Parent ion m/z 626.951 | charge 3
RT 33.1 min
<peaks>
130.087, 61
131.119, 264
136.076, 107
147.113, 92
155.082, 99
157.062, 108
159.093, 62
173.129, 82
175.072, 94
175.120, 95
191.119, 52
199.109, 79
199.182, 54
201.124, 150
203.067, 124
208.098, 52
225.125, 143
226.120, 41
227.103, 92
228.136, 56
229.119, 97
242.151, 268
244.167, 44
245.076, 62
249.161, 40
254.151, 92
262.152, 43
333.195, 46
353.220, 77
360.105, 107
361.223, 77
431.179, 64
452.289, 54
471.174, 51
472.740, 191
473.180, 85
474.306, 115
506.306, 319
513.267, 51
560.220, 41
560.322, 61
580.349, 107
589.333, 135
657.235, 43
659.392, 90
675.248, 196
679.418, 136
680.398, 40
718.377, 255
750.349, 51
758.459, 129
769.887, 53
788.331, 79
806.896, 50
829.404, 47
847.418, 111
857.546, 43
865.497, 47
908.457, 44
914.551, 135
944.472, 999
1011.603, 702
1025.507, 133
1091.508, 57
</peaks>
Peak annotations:
175.12  y1 +R
262.15  y2 +S
361.22  y3 +V
474.31  y4 +I
589.33  y5 +D
718.38  y6 +E
847.42  y7 +E
944.47  y8 +P
472.74  y8++
1091.51  y9 +M(+15.99)
203.07  b2 +SD
431.18  b4 +LD
560.22  b5 +E
675.25  b6 +D
788.33  b7 +I
829.40  y7-H2O
657.24  b6-H2O
175.07  a2
360.11  DED internal
471.17  PEED internal
Possible peptides:
* SDLDEDIM(+15.99)PEEDIVSR (99%)
Calculated mass: 1877.8201 Da
Protein's organism: Equus caballus
Measured neutral mass: 1877.831 Da
Looks chimeric with: LQPGVVVQVWK (2+, m/z 626.88): y1 147.11, b2 242.15, y2 333.20, y4 560.32, y5 659.39, y6 758.46, y8 914.55, y9 1011.60

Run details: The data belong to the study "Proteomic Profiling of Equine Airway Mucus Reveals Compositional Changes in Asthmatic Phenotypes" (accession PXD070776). Species sampled: Equus caballus. Experimental condition: material: airway mucus from bronchoalveolar lavage fluid; extract: Alcian Blue precipitated mucus pellet, FASP tryptic digest. Protein cleavage by trypsin. Spectra from Q Exactive HF, fragmentation method HCD.